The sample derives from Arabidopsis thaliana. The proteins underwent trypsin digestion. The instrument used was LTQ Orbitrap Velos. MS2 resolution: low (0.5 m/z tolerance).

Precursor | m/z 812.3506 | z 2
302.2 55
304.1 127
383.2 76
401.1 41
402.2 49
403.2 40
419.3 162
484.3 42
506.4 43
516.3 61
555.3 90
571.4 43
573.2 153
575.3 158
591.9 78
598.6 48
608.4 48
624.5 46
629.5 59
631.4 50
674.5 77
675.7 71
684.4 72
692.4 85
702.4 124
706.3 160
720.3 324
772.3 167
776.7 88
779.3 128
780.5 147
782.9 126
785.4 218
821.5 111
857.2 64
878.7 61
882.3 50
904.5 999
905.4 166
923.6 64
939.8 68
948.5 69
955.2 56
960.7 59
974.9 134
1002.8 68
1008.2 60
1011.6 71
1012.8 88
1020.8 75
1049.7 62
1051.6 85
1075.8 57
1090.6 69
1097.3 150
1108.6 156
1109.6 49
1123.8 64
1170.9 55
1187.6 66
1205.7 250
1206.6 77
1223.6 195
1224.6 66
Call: [+42.0106]-DGSVDGFTPMGVDER
Assignment confidence: highly likely, 85%
Other possibilities: anything else (less likely, 15%)
Modified residues: acetylation on the N-terminus; Formula: C67H102N18O27S; Explained intensity: 57%; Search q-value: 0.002
Peak annotations:
302.2 55 b3
304.1 127 y2
383.2 76 b4-H2O
401.1 41 unknown
402.2 49 unknown
403.2 40 unknown
419.3 162 y3
484.3 42 unknown
506.4 43 unknown
516.3 61 b5
555.3 90 b6-H2O
571.4 43 unknown
573.2 153 b6
575.3 158 y5
591.9 78 unknown
598.6 48 unknown
608.4 48 unknown
624.5 46 unknown
629.5 59 unknown
631.4 50 unknown
674.5 77 unknown
675.7 71 unknown
684.4 72 unknown
692.4 85 unknown
702.4 124 b7-H2O
706.3 160 y6
720.3 324 b7
772.3 167 unknown
776.7 88 unknown
779.3 128 unknown
780.5 147 unknown
782.9 126 unknown
785.4 218 y7-H2O
821.5 111 b8
857.2 64 unknown
878.7 61 unknown
882.3 50 unknown
904.5 999 y8
905.4 166 y8 isotope
923.6 64 unknown
939.8 68 unknown
948.5 69 unknown
955.2 56 unknown
960.7 59 unknown
974.9 134 unknown
1002.8 68 unknown
1008.2 60 unknown
1011.6 71 unknown
1012.8 88 unknown
1020.8 75 unknown
1049.7 62 unknown
1051.6 85 y9
1075.8 57 unknown
1090.6 69 y10-H2O
1097.3 150 unknown
1108.6 156 y10
1109.6 49 y10 isotope
1123.8 64 unknown
1170.9 55 unknown
1187.6 66 b12-H2O
1205.7 250 b12
1206.6 77 unknown
1223.6 195 y11
1224.6 66 y11 isotope